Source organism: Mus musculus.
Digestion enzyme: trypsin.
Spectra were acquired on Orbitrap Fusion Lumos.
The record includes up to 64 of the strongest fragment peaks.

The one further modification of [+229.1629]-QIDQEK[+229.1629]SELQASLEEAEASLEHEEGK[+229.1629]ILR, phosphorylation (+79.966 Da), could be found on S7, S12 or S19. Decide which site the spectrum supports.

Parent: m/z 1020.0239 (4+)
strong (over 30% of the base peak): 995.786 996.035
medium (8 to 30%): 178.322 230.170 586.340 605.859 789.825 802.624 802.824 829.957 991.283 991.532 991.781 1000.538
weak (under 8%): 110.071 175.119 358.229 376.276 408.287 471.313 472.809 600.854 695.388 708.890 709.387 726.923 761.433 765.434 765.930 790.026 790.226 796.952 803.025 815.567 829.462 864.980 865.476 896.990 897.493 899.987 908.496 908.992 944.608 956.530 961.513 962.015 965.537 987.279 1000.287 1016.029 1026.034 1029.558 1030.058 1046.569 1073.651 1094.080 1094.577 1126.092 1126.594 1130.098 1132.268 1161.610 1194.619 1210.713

S19 bears the modification, and the peptide is [+229.1629]-QIDQEK[+229.1629]SELQASLEEAEAS[+79.9663]LEHEEGK[+229.1629]ILR. The assignment to S19 agrees with b12^2 at 908.496, b14^2 at 1029.558 and b15^2 at 1094.080, while the assignment to S12 does not. Ion evidence (b8^2 at 708.890, b9^2 at 765.434 and b10^2 at 829.462) fits S19, not S7.

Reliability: 90%
What each peak is: imm H (110.071) | y1 (175.119) | intact tag (230.170) | b1 (358.229) | y5^2 (408.287) | b2 (471.313) | y6^2 (472.809) | b3 (586.340) | b6^2 (600.854) | y8^2 (605.859) | b8^2 (708.890) | y10^2 (726.923) | y11-H3PO4^2 (761.433) | b9^2 (765.434) | b9^2 13C (765.930) | y12-H3PO4^2 (796.952) | y5 (815.567) | b10^2 (829.462) | b11^2 (864.980) | y14-H3PO4^2 (896.990) | y14-H3PO4^2 13C (897.493) | b12-NH3^2 (899.987) | b12^2 (908.496) | y6 (944.608) | b13-NH3^2 (956.530) | y15-H3PO4^2 (961.513) | y15-H3PO4^2 13C (962.015) | y16-H3PO4^2 (1026.034) | b14^2 (1029.558) | b14^2 13C (1030.058) | y7 (1073.651) | b15^2 (1094.080) | b15^2 13C (1094.577) | y18-H3PO4^2 (1126.092) | y18-H3PO4^2 13C (1126.594) | y19-H3PO4^2 (1161.610) | y8 (1210.713)